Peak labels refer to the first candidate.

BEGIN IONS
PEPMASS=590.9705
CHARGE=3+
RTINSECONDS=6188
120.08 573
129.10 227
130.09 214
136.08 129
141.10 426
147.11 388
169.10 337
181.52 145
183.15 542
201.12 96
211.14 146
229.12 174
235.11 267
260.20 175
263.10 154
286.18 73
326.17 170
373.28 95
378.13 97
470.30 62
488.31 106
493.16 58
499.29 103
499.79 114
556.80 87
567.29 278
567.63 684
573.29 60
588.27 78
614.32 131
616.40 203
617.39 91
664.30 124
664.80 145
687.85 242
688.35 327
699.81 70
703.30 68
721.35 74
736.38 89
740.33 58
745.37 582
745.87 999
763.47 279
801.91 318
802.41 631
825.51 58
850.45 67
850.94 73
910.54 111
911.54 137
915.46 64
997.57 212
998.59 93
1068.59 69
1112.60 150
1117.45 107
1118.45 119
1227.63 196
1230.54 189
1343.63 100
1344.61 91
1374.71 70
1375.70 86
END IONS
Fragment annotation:
* 745.87 = y12 2+ isotope
* 745.37 = y12 2+
* 120.08 = immonium F
* 183.15 = internal-PI-CO
* 141.10 = a2
* 147.11 = y1
* 169.10 = b2
* 688.35 = y11 2+ isotope
* 801.91 = y13 2+
* 763.47 = y6
* 567.29 = y14 3+
* 235.11 = internal-SF
* 687.85 = y11 2+
* 129.10 = y1-H2O
* 130.09 = y1-NH3
* 997.57 = y8
* 616.40 = y5
* 1227.63 = y10
* 260.20 = y2
* 229.12 = internal-ID
* 326.17 = internal-PID
* 263.10 = internal-DF
* 1112.60 = y9
* 211.14 = internal-PI
* 614.32 = y10 2+
* 499.79 = y8 2+ isotope
* 910.54 = y7
* 488.31 = y4
* 499.29 = y8 2+
* 378.13 = internal-DFD
* 201.12 = internal-ID-CO
* 373.28 = y3
* 556.80 = y9 2+
* 1375.70 = y11 isotope
* 588.27 = internal-PIDFD
* 1374.71 = y11
* 699.81 = b12 2+
* 703.30 = internal-PIDFDD
* 470.30 = y4-H2O
* 493.16 = internal-DFDD
Best match: APIDFDDSFFKDIIK [0.99]
Chemical formula: C84H123N17O25
Monoisotopic mass: 1769.8876 Da
Error: +1.2 ppm
Explained intensity: 72%
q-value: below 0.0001
Protein: Ubiquitin-like domain-containing protein (TGME49_266970, S8EVY2)
Protein positions: 92-106
Taxon: Toxoplasma gondii
Residues whose order the peaks leave open: none

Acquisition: The sample derives from Toxoplasma gondii ME49. Sample conditions: strain: ME49; extract: in-gel tryptic digest. The enzyme used for digestion was trypsin. The data come from Orbitrap Eclipse.